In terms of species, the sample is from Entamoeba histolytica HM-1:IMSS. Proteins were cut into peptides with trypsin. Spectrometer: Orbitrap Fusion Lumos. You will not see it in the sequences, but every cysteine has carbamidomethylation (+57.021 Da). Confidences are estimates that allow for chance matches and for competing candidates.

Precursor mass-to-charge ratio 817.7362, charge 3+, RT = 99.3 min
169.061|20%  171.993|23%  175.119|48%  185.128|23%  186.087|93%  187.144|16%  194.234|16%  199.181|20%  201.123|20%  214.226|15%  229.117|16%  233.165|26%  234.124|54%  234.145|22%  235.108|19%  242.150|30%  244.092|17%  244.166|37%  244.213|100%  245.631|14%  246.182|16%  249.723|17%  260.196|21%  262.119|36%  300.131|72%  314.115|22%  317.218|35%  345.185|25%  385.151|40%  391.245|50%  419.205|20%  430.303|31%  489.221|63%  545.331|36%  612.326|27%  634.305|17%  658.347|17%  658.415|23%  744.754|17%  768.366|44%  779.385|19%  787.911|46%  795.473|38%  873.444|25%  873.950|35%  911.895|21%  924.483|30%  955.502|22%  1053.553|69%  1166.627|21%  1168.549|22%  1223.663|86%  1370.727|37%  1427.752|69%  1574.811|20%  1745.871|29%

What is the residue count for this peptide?
23 residues.

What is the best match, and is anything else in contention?
ANNFSATGNFGFGIEEHIDLGLK (near certain)

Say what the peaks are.
y2 +LK 260.196
y3 +G 317.218
y4 +L 430.303
y5 +D 545.331
y6 +I 658.415
y7 +H 795.473
y9 +EE 1053.553
y10 +I 1166.627
y11 +G 1223.663
y11 2+ 612.326
y12 +F 1370.727
y13 +G 1427.752
y14 +F 1574.811
y14 2+ 787.911
y16 +GN 1745.871
y16 2+ 873.444
b2 +AN 186.087
b3 +N 300.131
b2-NH3 169.061
ID-CO internal 201.123
ID internal 229.117
NF-CO internal 234.124
FS internal 235.108
NF internal 262.119
y16 2+ iso1 873.950

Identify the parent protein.
60S ribosomal protein L11, putative (EHI_124300, C4LZG9), residues 93 to 115 (shared; other genes: 1).